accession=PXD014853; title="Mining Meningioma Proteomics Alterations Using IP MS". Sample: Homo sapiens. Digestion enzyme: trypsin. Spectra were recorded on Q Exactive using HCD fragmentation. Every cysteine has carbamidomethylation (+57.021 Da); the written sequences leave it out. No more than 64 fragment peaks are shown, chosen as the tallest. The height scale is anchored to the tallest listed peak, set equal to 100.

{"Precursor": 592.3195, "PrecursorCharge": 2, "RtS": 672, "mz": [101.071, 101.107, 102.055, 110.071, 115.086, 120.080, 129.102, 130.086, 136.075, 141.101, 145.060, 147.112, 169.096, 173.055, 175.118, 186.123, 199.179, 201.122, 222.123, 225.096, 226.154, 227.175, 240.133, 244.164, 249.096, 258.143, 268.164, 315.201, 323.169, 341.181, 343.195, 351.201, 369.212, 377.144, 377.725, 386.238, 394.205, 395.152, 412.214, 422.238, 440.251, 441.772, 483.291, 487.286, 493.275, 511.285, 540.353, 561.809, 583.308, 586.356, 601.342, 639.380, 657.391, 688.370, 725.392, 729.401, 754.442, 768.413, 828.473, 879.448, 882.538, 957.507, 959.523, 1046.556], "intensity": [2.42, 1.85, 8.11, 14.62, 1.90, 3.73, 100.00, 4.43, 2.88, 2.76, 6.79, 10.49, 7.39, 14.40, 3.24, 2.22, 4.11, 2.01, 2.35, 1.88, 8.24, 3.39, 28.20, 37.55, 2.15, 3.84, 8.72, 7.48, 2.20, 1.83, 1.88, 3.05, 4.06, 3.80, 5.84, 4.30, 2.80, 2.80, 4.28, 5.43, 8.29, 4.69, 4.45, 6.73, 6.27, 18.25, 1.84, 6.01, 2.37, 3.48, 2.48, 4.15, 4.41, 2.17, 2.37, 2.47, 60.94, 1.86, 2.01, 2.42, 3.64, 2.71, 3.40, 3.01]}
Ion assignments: 147.112: y1 +K; 244.164: y2 +P; 315.201: y3 +A; 386.238: y4 +A; 487.286: y5 +T; 586.356: y6 +V; 657.391: y7 +A; 754.442: y8 +P; 377.725: y8++; 882.538: y9 +K; 441.772: y9++; 173.055: b1 +[Carbamyl]-E; 129.102: y1-H2O; 130.086: y1-NH3; 226.154: y2-H2O; 369.212: y4-NH3; 639.380: y7-H2O; 145.060: a1; 583.308: parent-H2O++; 240.133: int AAP; 268.164: int PAV; 341.181: int TAAP; 343.195: int AVTA; 440.251: int PAVTA; 511.285: int PAVTAA; 101.107: imm K; 102.055: imm E
Leading candidate: [Carbamyl]-EEKPAVTAAPK - 90%
Calculated mass: 1182.6245 Da
Explained intensity: 74%
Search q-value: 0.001
Source protein: Alpha-crystallin B chain (CRYAB, P02511)
Species: Homo sapiens
Precursor neutral mass: 1182.624 Da